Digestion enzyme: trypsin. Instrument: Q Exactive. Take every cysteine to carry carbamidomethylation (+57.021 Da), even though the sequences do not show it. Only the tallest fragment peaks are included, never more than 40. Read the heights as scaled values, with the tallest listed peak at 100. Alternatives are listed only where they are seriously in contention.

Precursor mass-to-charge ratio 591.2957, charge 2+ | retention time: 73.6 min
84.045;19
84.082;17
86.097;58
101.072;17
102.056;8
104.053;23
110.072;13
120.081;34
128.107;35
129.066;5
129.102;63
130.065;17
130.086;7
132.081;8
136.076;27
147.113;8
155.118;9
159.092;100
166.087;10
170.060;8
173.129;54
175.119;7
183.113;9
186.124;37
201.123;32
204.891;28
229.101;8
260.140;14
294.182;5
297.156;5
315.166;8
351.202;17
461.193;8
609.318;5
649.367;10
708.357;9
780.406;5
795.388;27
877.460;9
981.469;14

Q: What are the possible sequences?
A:
- VTWSEVEGKF | very high

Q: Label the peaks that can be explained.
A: y1 166.087; y2 294.182; y3 351.202; y6 708.357; y7 795.388; y8 981.469; b2 201.123; b2-H2O 183.113; a2 173.129; int EGK-H2O 297.156; int EGK 315.166; Imm-E-H2O 84.045; Imm-K-NH3 84.082; Imm-E 102.056; Imm-F 120.081; Imm-W 159.092